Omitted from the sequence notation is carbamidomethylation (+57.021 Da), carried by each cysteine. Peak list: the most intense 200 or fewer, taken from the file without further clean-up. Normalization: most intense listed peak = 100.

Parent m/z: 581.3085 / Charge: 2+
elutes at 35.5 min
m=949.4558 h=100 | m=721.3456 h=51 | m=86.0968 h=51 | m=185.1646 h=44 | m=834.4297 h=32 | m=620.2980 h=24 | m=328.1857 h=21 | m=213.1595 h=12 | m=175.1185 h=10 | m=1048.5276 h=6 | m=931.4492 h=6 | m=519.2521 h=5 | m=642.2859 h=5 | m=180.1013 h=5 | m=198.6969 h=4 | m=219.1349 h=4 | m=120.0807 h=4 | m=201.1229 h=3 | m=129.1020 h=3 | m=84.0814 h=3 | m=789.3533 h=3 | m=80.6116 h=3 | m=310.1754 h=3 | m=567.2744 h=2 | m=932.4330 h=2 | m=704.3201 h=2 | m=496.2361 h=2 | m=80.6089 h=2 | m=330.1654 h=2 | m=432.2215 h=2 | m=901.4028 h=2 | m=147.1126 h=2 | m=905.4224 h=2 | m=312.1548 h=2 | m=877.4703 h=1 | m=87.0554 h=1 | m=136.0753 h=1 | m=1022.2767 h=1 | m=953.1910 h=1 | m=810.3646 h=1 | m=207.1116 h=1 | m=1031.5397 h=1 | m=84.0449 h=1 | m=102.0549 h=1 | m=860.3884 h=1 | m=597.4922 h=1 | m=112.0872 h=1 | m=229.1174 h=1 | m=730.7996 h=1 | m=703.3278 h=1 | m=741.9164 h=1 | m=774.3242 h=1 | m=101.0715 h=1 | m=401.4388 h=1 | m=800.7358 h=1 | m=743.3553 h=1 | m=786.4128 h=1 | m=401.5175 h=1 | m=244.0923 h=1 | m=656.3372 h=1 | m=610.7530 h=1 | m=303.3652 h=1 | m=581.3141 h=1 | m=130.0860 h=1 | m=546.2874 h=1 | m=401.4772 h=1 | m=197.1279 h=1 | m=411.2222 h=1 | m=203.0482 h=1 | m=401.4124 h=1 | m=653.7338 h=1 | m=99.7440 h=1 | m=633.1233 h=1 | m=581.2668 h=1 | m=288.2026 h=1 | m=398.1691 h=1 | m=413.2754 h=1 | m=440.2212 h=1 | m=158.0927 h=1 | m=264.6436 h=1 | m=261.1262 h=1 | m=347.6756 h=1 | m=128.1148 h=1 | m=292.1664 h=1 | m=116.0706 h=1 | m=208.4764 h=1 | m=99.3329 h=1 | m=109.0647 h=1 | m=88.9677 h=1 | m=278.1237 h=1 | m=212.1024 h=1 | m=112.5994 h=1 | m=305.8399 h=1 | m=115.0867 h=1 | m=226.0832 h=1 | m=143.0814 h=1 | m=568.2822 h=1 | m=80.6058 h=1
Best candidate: LVDLTTSQER (0.99)
PTMs: none; Chemical formula: C48H84N14O19; Intensity explained: 80%; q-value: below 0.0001; Precursor neutral mass: 1160.602 Da; Stretches of unproven order: Q8-E9
Assigned peaks:
- y1, 175.1185
- y3, 432.2215
- y4, 519.2521
- y5, 620.2980
- y6, 721.3456
- y7, 834.4297
- y8, 949.4558
- y9, 1048.5276
- b2, 213.1595
- b3, 328.1857
- y1-17, 158.0927
- y6-17, 704.3201
- y8-18, 931.4492
- y8-17, 932.4330
- b3-18, 310.1754
- a2, 185.1646
- int. DL-28, 201.1229
- int. DL, 229.1174
- int. DLT-18, 312.1548
- int. DLT, 330.1654
- Imm-E-18, 84.0449
- Imm-L/I, 86.0968
- Imm-Q, 101.0715
- Imm-E, 102.0549
- Imm-R-17, 112.0872

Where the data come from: The material is from Schistosoma mansoni. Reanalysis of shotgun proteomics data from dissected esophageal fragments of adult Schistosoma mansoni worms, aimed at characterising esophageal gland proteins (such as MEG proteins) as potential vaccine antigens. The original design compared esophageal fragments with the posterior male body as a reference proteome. The sample: material: esophageal fragment of adult worm; time: adult, 45 days after mouse infection. The protease here was trypsin. Tandem mass spectra were obtained on Q Exactive HF.